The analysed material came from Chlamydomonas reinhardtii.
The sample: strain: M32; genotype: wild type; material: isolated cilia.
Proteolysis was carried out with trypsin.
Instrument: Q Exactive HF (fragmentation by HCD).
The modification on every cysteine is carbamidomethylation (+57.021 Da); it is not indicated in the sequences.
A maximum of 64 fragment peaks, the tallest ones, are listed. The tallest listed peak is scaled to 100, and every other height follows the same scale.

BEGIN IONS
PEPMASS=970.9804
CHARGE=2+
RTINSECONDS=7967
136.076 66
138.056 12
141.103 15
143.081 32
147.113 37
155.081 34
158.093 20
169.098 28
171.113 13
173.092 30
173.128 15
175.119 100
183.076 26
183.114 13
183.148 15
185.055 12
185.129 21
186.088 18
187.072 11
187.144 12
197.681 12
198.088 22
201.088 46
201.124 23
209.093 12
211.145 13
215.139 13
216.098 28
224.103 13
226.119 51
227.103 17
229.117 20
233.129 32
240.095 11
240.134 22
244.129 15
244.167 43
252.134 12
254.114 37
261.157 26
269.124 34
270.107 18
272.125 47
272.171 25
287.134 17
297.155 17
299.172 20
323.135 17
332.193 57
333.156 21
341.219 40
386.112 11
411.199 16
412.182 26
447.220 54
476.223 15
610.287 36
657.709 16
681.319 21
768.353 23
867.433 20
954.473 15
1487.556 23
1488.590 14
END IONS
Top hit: EAAANTAFNAIVSAYN[Deamidated]ANK
Est. probability: 0.98
Lower-ranked matches: none close
Calculated monoisotopic mass: 1939.9276 Da
Intensity explained: 38%
Cleavages seen: 9 of 18
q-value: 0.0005
Source protein: Flagellar associated protein (CHLRE_02g081050v5, A0A2K3E0J7)
Species: Chlamydomonas reinhardtii
Measured neutral mass: 1939.946 Da
Order not shown by the fragments: E1-A2, A4-V12
Assigned peaks: {"136.076": "imm(Y)", "147.113": "y1", "173.092": "a2", "183.076": "b2-H2O", "201.088": "b2", "244.129": "a3", "254.114": "b3-H2O", "261.157": "y2", "269.124": "internal ANT-H2O", "272.125": "b3", "287.134": "internal ANT", "299.172": "internal NAI", "332.193": "y3", "333.156": "internal AFN", "447.220": "y4", "610.287": "y5", "681.319": "y6", "768.353": "y7"}